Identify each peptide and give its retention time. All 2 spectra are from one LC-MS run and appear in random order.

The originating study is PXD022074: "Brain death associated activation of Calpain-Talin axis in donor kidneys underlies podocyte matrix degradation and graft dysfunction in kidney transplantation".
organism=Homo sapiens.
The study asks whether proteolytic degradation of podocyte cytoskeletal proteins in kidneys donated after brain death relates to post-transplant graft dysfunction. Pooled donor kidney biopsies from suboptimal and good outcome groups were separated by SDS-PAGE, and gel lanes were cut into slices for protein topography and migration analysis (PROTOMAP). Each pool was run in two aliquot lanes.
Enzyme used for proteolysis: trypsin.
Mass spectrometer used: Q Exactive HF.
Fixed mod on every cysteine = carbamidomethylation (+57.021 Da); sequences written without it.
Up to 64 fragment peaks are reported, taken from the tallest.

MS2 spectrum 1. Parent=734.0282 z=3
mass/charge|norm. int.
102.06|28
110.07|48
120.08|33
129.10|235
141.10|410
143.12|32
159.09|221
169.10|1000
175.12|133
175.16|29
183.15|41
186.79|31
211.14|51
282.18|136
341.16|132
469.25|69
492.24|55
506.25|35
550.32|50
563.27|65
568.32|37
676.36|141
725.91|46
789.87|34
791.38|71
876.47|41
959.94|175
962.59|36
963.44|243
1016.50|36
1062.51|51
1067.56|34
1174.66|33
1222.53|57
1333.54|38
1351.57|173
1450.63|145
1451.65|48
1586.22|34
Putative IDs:
1) PALPGWKVECVGDDIAWMR [99%]
Ion assignments:
- immonium E, 102.06
- a(2), 141.10
- immonium W, 159.09
- b(2), 169.10
- y(1), 175.12
- int(LP-CO), 183.15
- int(LP), 211.14
- b(3), 282.18
- int(PGW), 341.16
- int(PGWK), 469.25
- y(3), 492.24
- y(4), 563.27
- int(PGWKV), 568.32
- y(5), 676.36
- y(13)++, 789.87
- y(6), 791.38
- y(16)++, 959.94
- y(8), 963.44
- y(17)++, 1016.50
- y(9), 1062.51
- y(10), 1222.53
- y(11)-H2O, 1333.54
- y(11), 1351.57
- y(12), 1450.63
Retention time: 61.6 min

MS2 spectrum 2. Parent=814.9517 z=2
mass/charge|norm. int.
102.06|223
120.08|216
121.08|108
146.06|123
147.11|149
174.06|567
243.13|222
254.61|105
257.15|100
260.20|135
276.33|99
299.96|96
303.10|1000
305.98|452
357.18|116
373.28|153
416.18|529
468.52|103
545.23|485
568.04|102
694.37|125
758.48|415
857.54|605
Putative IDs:
1) [+26.0157]-M[+15.9949]ELENIVANSLLLK [90%]
Ion assignments:
- immonium E, 102.06
- a(1), 146.06
- y(1), 147.11
- b(1), 174.06
- int(EL), 243.13
- y(2), 260.20
- b(2), 303.10
- int(LEN), 357.18
- y(3), 373.28
- b(3), 416.18
- b(4), 545.23
- y(7), 758.48
- y(8), 857.54
Retention time: 79.1 min